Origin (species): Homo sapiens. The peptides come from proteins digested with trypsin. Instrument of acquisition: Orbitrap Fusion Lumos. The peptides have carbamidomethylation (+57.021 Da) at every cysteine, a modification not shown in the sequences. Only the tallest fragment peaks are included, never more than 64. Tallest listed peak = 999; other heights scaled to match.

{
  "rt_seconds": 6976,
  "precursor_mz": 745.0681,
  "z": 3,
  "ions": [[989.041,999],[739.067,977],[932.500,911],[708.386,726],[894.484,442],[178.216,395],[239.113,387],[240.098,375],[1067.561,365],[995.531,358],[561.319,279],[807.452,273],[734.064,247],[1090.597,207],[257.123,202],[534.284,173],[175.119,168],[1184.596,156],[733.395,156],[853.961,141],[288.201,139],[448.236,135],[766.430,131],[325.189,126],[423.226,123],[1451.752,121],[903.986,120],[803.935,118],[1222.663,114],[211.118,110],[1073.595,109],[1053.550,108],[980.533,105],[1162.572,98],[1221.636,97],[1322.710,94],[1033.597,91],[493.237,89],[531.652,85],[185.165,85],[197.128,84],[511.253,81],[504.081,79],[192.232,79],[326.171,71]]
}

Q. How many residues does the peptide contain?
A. The peptide has 20 residues.

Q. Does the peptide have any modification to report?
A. Negative.

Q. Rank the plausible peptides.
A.
  QQLGTVRPGLGMTSVFICLR (prob. 99%)

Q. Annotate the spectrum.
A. 175.119 y1, 239.113 b2-18, 240.098 b2-17, 257.123 b2, 288.201 y2, 325.189 internal-PGLG, 448.236 y3, 511.253 b5-17, 561.319 y4, 708.386 y5, 739.067 precursor-18(3+), 803.935 y14(2+), 807.452 y6, 894.484 y7, 903.986 y16(2+), 932.500 y17(2+), 980.533 y18-17(2+), 989.041 y18(2+), 995.531 y8, 1090.597 b11-17, 1221.636 b12-17

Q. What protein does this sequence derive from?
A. All-trans-retinol 13,14-reductase (RETSAT, Q6NUM9), residues 376 to 395.